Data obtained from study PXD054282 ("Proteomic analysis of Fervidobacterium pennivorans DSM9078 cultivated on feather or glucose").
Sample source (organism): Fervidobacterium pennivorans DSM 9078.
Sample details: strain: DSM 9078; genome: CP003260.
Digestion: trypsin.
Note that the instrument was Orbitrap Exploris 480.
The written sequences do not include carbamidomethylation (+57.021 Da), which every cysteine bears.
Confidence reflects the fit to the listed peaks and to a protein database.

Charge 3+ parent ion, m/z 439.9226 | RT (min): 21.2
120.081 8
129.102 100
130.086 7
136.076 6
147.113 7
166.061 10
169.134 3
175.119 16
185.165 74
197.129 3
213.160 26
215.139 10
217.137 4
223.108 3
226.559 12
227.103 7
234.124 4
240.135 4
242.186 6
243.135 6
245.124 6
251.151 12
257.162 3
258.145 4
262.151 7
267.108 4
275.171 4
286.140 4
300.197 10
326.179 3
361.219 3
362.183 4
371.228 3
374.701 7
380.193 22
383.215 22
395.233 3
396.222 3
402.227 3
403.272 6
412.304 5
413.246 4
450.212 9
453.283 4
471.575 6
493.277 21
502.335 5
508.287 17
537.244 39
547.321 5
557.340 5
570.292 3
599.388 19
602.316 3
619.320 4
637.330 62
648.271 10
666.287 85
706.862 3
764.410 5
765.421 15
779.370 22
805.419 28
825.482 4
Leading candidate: IHELPEPVKQK
Probability correct: 99%
Mass error: +0.6 ppm | Matched intensity: 28% | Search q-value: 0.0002 | Precursor neutral mass: 1316.746 Da | Order not shown by the fragments: P5-E6, V8-K9
Fragment ions: 147.113: y1; 275.171: y2; 502.335: y4; 599.388: y5; 300.197: y5^2+; 825.482: y7; 413.246: y7^2+; 402.227: y10^3+; 251.151: b2; 380.193: b3; 493.277: b4; 129.102: y1-H2O; 130.086: y1-NH3; 257.162: y2-H2O; 258.145: y2-NH3; 362.183: b3-H2O
Probable second peptide in the scan: IKEFVSR, 2+, precursor 439.76. Ions: 175.119: y1; 242.186: b2; 262.151: y2; 361.219: y3; 371.228: b3; 508.287: y4; 637.330: y5; 765.421: y6